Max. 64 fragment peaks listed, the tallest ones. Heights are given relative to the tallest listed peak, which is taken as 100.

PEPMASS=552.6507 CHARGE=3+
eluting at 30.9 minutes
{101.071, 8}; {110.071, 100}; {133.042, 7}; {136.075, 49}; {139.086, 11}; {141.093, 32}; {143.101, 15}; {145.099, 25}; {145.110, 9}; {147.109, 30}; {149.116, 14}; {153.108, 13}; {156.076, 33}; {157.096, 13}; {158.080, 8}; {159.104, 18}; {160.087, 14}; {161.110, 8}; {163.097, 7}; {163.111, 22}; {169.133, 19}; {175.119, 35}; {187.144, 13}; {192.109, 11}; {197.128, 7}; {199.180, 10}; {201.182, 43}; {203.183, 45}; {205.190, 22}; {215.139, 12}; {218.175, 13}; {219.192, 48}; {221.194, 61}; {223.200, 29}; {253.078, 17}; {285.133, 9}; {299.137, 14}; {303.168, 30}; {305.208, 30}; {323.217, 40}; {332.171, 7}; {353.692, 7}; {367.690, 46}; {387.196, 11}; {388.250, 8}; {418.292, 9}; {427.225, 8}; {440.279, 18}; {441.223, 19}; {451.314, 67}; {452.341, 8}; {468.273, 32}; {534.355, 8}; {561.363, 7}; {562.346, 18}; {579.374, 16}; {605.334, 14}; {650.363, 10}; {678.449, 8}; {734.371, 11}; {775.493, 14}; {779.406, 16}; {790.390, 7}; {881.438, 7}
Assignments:
- 451.314: y1 +K(+304.21)
- 579.374: y2 +Q
- 678.449: y3 +V
- 775.493: y4 +P
- 388.250: y4 2+
- 468.273: b1 +(+304.21)-Y
- 605.334: b2 +H
- 303.168: b2 2+
- 734.371: b3 +E
- 367.690: b3 2+
- 881.438: b4 +F
- 441.223: b4 2+
- 561.363: y2-H2O
- 562.346: y2-NH3
- 440.279: a1
- 101.071: imm. Q
- 110.071: imm. H
- 136.075: imm. Y
Peptide call: (+304.21)-YHEFPVQK(+304.21) [99%]
Modified residues: an iTRAQ 8-plex tag on the N-terminus and an iTRAQ 8-plex tag on K8
Molecular formula: C64[13C]14H118N18[15N]2O19
Calculated mass: 1654.9293 Da
Precursor mass error: +0.6 ppm
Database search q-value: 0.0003
Measured neutral mass: 1654.930 Da
Order not fixed by the main ion series: none

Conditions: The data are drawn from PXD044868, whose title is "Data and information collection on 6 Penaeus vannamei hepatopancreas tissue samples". Material from Penaeus vannamei was analysed. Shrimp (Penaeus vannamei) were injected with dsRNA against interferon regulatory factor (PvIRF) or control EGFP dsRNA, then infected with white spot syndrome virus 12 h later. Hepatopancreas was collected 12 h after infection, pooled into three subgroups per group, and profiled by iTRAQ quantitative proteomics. Experimental condition: material: hepatopancreas; treatment: white spot syndrome virus infection; time: 12 h post infection. Digested with trypsin. The data come from Q Exactive HF.